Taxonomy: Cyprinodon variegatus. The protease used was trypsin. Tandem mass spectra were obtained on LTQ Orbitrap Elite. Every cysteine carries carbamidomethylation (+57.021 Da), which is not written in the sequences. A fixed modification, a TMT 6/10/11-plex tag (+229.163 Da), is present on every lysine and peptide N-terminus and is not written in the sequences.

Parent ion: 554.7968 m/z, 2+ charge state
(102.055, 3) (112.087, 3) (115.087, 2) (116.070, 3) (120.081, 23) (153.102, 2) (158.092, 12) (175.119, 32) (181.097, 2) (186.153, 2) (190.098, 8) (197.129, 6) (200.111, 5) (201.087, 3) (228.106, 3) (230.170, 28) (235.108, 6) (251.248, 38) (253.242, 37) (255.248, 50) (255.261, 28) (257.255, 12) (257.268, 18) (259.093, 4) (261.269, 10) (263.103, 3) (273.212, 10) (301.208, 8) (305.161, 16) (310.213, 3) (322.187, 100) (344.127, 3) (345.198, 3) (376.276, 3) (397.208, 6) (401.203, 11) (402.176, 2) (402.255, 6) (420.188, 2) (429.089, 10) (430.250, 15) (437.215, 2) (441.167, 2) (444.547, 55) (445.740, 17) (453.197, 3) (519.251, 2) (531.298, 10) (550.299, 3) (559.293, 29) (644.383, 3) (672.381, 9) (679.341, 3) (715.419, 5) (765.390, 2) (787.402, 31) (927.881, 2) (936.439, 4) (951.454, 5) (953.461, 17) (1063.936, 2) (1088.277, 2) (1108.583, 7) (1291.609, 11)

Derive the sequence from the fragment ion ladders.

Since the precursor at m/z 554.7968 has charge 2+, its neutral mass is 1107.579 Da.

Reading the y ions from the C-terminus, with water plus a proton (19.018) as the start:
y1 175.119: +156.101 = R
y2 322.187: +147.068 = F
y3 437.215: +115.028 = D
y4 550.299: +113.084 = L/I
y5 679.341: +129.042 = E
The whole peptide (MH+) lies 429.25 above the last y ion, matching possibly A + E, after taking off the terminal +229.16 (order not shown)

In the b series, reading runs from the N-terminus and begins at a proton (1.007):
b1 301.208: +300.201 = A with the terminal +229.16
b2 430.250: +129.042 = E
b3 559.293: +129.043 = E
b4 672.381: +113.088 = L/I
b5 787.402: +115.021 = D
Gap between the last b ion and the whole peptide (MH+, less water): 303.17 = possibly F + R (order not shown)

AEELDFR matches; calculated mass 1107.576 Da. The steps do not tell L from I, so the letters chosen there are not shown by the ladders.

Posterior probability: 0.99
Annotation: y1 (175.12) | y2 (322.19) | y3 (437.22) | y4 (550.30) | y5 (679.34) | b1 (301.21) | b2 (430.25) | b3 (559.29) | b4 (672.38) | b5 (787.40) | y1-NH3 (158.09) | y2-NH3 (305.16) | y3-NH3 (420.19) | a1 (273.21) | a2 (402.26) | a3 (531.30) | a4 (644.38) | parent (1108.58) | DF-CO internal (235.11) | EE internal (259.09) | DF internal (263.10) | E immonium (102.06) | R-NH3 immonium (112.09) | F immonium (120.08) | whole tag (230.17)